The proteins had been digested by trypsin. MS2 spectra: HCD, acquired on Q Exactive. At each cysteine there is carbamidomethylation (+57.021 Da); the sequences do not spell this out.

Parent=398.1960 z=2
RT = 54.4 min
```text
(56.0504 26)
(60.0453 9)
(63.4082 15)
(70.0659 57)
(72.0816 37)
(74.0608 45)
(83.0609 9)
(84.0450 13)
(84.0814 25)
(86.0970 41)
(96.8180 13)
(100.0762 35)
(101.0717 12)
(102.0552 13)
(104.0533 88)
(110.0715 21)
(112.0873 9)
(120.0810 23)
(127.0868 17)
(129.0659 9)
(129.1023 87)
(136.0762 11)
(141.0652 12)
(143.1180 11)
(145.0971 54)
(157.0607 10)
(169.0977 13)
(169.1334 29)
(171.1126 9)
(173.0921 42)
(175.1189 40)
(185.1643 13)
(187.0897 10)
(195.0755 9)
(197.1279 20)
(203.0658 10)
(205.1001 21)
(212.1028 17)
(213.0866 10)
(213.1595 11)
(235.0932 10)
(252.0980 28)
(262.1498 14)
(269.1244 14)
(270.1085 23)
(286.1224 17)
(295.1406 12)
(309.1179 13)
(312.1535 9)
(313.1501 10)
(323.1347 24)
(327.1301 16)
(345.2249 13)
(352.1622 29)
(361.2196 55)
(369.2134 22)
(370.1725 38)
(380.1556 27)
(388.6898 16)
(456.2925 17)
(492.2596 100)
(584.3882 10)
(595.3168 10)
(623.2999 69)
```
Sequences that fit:
  ATMMVSR, 95%
Modified residues: none; Molecular formula: C31H58N10O10S2; Theoretical neutral mass: 794.3779 Da; Precursor error: -0.5 ppm; Matched intensity: 38%; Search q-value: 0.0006; Peptide ends: one end was not made by the enzyme
Fragment assignments:
```text
(56.0504 26) none
(60.0453 9) imm. S
(63.4082 15) none
(70.0659 57) none
(72.0816 37) imm. V
(74.0608 45) imm. T
(83.0609 9) none
(84.0450 13) none
(84.0814 25) none
(86.0970 41) none
(96.8180 13) none
(100.0762 35) none
(101.0717 12) none
(102.0552 13) none
(104.0533 88) imm. M
(110.0715 21) none
(112.0873 9) imm. R-17
(120.0810 23) none
(127.0868 17) none
(129.0659 9) none
(129.1023 87) none
(136.0762 11) none
(141.0652 12) none
(143.1180 11) none
(145.0971 54) a2
(157.0607 10) none
(169.0977 13) none
(169.1334 29) none
(171.1126 9) none
(173.0921 42) b2
(175.1189 40) y1
(185.1643 13) none
(187.0897 10) none
(195.0755 9) none
(197.1279 20) none
(203.0658 10) none
(205.1001 21) none
(212.1028 17) none
(213.0866 10) none
(213.1595 11) none
(235.0932 10) none
(252.0980 28) none
(262.1498 14) y2
(269.1244 14) none
(270.1085 23) none
(286.1224 17) b3-18
(295.1406 12) none
(309.1179 13) none
(312.1535 9) y5(2+)
(313.1501 10) none
(323.1347 24) none
(327.1301 16) none
(345.2249 13) none
(352.1622 29) none
(361.2196 55) y3
(369.2134 22) none
(370.1725 38) none
(380.1556 27) none
(388.6898 16) none
(456.2925 17) none
(492.2596 100) y4
(584.3882 10) none
(595.3168 10) none
(623.2999 69) y5
```